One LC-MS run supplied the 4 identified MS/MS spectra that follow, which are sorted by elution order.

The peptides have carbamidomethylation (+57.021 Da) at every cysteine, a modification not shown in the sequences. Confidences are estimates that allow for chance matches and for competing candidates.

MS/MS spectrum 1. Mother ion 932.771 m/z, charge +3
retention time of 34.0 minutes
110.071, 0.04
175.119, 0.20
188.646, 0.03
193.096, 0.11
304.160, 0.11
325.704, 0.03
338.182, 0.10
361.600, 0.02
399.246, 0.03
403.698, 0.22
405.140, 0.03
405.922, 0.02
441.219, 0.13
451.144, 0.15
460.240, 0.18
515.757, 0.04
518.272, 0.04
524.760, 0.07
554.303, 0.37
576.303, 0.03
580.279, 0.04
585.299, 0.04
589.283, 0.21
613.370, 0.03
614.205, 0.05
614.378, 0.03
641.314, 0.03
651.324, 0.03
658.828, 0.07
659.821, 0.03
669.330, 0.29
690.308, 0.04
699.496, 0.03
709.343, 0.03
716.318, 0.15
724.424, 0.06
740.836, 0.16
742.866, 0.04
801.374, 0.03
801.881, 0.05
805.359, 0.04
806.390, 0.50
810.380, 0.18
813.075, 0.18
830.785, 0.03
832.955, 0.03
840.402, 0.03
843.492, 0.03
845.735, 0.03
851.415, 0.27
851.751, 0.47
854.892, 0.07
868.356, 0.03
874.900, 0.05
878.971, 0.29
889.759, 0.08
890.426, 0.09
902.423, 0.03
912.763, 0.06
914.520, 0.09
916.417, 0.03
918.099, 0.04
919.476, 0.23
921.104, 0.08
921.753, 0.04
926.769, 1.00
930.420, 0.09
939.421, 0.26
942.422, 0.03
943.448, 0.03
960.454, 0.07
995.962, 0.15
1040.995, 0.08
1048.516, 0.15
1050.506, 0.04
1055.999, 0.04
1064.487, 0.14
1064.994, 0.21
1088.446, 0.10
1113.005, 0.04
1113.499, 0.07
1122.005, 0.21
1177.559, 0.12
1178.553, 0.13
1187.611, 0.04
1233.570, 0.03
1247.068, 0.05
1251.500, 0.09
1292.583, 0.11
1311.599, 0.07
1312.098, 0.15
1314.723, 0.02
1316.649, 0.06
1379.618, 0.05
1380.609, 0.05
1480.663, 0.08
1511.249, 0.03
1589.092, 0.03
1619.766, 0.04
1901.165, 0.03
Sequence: EDDSIRPFKVETSDEEIHDLHQ(+0.98)R
Certainty: firm, 99%
Elemental formula: C118H182N34O45
Calculated mass: 2795.2998 Da
Cleavages seen: 18 of 22
Neutral mass: 2795.291 Da
Peak identities:
175.119	y(1)
304.160	y(2)
441.219	y(3)
554.303	y(4)
669.330	y(5)
806.390	y(6)
403.698	y(6) 2+
919.476	y(7)
460.240	y(7) 2+
1048.516	y(8)
524.760	y(8) 2+
1177.559	y(9)
589.283	y(9) 2+
1292.583	y(10)
1379.618	y(11)
690.308	y(11) 2+
1480.663	y(12)
740.836	y(12) 2+
805.359	y(13) 2+
854.892	y(14) 2+
1040.995	y(17) 2+
813.075	y(20) 3+
851.415	y(21) 3+
889.759	y(22) 3+
716.318	b(6)
1187.611	b(10)
1316.649	b(11)
658.828	b(11) 2+
709.343	b(12) 2+
1619.766	b(14)
810.380	b(14) 2+
874.900	b(15) 2+
939.421	b(16) 2+
995.962	b(17) 2+
1064.487	b(18) 2+
1122.005	b(19) 2+
1178.553	b(20) 2+
1247.068	b(21) 2+
1311.599	b(22) 2+
651.324	y(5)-H2O
515.757	y(8)-H2O 2+
580.279	y(9)-H2O 2+
942.422	b(8)-H2O
585.299	b(10)-H2O 2+
801.374	b(14)-H2O 2+
930.420	b(16)-H2O 2+
1113.005	b(19)-H2O 2+
1113.499	b(19)-NH3 2+
926.769	precursor-H2O 3+
110.071	imm. H
801.881	b(14)-H2O 2+ isotope
851.751	y(21) 3+ isotope
1064.994	b(18) 2+ isotope
1312.098	b(22) 2+ isotope

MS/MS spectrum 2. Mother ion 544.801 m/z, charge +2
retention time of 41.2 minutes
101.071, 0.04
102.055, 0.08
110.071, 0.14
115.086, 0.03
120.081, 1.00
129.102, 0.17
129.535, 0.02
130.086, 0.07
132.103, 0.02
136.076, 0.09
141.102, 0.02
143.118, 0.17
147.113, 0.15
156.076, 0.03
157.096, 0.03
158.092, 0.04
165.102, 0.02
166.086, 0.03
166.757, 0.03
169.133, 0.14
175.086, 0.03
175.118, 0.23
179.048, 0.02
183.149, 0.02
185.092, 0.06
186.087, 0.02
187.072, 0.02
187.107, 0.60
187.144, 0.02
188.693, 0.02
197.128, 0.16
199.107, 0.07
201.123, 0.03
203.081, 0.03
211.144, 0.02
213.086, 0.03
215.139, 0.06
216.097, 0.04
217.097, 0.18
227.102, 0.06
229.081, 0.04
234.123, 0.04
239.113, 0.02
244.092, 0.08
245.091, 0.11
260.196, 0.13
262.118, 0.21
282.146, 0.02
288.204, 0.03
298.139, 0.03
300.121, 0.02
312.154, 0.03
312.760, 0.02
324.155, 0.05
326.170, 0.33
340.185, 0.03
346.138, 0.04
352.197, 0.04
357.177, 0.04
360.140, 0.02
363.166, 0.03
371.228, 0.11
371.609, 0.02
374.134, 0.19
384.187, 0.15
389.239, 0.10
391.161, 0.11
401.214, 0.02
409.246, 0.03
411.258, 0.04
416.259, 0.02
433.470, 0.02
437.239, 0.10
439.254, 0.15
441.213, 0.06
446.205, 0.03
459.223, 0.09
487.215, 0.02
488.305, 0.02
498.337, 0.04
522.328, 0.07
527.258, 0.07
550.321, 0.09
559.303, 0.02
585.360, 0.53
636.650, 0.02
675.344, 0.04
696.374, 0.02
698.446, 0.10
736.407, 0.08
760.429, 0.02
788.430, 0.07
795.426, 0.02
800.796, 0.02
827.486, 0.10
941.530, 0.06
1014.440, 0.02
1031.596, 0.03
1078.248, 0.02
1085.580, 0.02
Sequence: FNQ(+0.98)LPVELK
Certainty: firm, 99%
Elemental formula: C51H81N11O15
Calculated mass: 1087.5914 Da
Cleavages seen: 8 of 8
Neutral mass: 1087.587 Da
Peak identities:
147.113	y(1)
260.196	y(2)
389.239	y(3)
488.305	y(4)
585.360	y(5)
698.446	y(6)
827.486	y(7)
941.530	y(8)
262.118	b(2)
391.161	b(3)
129.102	y(1)-H2O
130.086	y(1)-NH3
371.228	y(3)-H2O
245.091	b(2)-NH3
374.134	b(3)-NH3
487.215	b(4)-NH3
234.123	a(2)
363.166	a(3)
326.170	internal-PVE
340.185	internal-Q(+0.98)LP
357.177	internal-NQ(+0.98)L
439.254	internal-Q(+0.98)LPV
102.055	imm. E
120.081	imm. F

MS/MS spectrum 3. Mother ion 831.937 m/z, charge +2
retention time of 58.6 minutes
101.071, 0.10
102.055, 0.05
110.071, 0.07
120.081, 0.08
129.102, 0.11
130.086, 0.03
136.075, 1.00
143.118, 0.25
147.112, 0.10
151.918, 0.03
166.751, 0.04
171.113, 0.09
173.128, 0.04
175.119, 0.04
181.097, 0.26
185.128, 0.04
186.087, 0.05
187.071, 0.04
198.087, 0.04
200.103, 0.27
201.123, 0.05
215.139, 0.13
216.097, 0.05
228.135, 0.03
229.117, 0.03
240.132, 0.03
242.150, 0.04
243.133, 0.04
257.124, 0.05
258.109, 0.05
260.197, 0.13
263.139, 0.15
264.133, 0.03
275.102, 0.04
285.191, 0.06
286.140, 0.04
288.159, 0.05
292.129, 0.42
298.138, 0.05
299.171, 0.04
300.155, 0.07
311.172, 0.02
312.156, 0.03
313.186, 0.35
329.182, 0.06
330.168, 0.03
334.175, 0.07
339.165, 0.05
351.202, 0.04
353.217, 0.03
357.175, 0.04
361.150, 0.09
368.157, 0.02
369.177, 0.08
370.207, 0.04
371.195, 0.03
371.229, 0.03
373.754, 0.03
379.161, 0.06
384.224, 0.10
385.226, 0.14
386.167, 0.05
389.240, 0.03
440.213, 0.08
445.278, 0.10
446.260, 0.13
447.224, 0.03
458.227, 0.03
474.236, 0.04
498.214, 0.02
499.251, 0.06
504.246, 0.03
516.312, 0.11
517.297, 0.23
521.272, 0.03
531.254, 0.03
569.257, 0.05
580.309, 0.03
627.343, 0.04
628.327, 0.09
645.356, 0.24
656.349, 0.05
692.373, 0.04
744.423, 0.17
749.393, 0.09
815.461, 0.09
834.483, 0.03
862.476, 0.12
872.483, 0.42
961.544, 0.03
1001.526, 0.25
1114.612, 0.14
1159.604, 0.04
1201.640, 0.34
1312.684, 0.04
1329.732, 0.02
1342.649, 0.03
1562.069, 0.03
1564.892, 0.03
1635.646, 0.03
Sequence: GIYQSLEGAVQAGQ(+0.98)LK
Certainty: firm, 99%
Elemental formula: C73H119N19O25
Calculated mass: 1661.8625 Da
Cleavages seen: 14 of 15
Neutral mass: 1661.859 Da
Peak identities:
147.112	y(1)
260.197	y(2)
389.240	y(3)
446.260	y(4)
517.297	y(5)
645.356	y(6)
744.423	y(7)
815.461	y(8)
872.483	y(9)
1001.526	y(10)
1114.612	y(11)
1201.640	y(12)
171.113	b(2)
334.175	b(3)
129.102	y(1)-H2O
130.086	y(1)-NH3
371.229	y(3)-H2O
628.327	y(6)-NH3
1312.684	y(13)-NH3
656.349	y(13)-H2O 2+
531.254	b(5)-H2O
143.118	a(2)
173.128	internal-SL-CO
187.071	internal-EG
198.087	internal-QS-H2O
200.103	internal-QA
201.123	internal-SL
215.139	internal-LE-CO
216.097	internal-QS
228.135	internal-VQ
243.133	internal-LE
257.124	internal-QAG
258.109	internal-EGA
264.133	internal-YQ-CO
292.129	internal-YQ
299.171	internal-AVQ
300.155	internal-LEG
311.172	internal-QSL-H2O
312.156	internal-SLE-H2O
329.182	internal-QSL
330.168	internal-SLE
357.175	internal-EGAV
361.150	internal-YQS-H2O
370.207	internal-AVQA
379.161	internal-YQS
386.167	internal-QAGQ(+0.98)
458.227	internal-QSLE
101.071	imm. Q
102.055	imm. E
136.075	imm. Y

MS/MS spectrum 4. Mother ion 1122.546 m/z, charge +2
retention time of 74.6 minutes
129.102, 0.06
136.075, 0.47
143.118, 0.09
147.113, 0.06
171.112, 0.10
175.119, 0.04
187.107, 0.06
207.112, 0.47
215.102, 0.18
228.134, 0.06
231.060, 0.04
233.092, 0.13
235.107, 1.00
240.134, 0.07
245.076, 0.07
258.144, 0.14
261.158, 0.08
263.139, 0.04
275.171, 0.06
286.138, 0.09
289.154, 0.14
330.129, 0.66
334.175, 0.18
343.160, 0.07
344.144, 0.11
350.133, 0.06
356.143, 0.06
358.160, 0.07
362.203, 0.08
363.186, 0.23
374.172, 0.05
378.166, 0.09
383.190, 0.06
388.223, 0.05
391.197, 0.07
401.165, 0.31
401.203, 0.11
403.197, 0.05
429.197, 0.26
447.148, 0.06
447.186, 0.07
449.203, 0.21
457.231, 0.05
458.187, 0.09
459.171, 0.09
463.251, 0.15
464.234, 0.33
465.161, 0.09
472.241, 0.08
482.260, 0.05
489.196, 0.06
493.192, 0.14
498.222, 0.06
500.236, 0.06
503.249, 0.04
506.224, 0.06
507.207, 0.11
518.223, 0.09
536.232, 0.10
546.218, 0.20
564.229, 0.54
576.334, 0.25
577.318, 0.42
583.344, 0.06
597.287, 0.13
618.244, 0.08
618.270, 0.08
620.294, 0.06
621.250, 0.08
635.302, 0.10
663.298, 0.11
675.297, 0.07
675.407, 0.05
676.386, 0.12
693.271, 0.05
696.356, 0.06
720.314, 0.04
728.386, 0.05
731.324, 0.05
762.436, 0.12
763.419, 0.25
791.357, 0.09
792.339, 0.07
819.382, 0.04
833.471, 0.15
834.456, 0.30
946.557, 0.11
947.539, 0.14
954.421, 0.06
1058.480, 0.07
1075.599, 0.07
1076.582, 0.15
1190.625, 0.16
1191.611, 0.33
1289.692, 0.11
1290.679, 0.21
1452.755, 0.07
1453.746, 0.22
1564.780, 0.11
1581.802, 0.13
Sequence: YAVDDVQYVDEIASVLTSQ(+0.98)K
Certainty: firm, 99%
Elemental formula: C99H154N22O37
Calculated mass: 2243.0845 Da
Cleavages seen: 17 of 19
Neutral mass: 2243.077 Da
Peak identities:
147.113	y(1)
363.186	y(3)
464.234	y(4)
577.318	y(5)
676.386	y(6)
763.419	y(7)
834.456	y(8)
947.539	y(9)
1076.582	y(10)
1191.611	y(11)
1290.679	y(12)
1453.746	y(13)
1581.802	y(14)
235.107	b(2)
334.175	b(3)
449.203	b(4)
564.229	b(5)
663.298	b(6)
791.357	b(7)
954.421	b(8)
129.102	y(1)-H2O
258.144	y(2)-H2O
1564.780	y(14)-NH3
546.218	b(5)-H2O
207.112	a(2)
536.232	a(5)
635.302	a(6)
143.118	internal-AV-CO
171.112	internal-AV
187.107	internal-SV
215.102	internal-VD
228.134	internal-VQ
231.060	internal-DD
245.076	internal-DE
263.139	internal-YV
286.138	internal-AVD
330.129	internal-VDD
343.160	internal-DVQ
344.144	internal-VDE
358.160	internal-DEI
378.166	internal-YVD
391.197	internal-VQY
401.165	internal-AVDD
401.203	internal-EIAS
429.197	internal-VDDV
457.231	internal-VDEI
458.187	internal-DDVQ
506.224	internal-DVQY
507.207	internal-YVDE
136.075	imm. Y

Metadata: Biological source: Homo sapiens. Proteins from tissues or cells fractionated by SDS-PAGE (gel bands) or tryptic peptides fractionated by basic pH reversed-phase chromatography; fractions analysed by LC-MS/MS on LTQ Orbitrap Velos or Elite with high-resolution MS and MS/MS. Proteins were proteolysed with trypsin. Fragmented using HCD.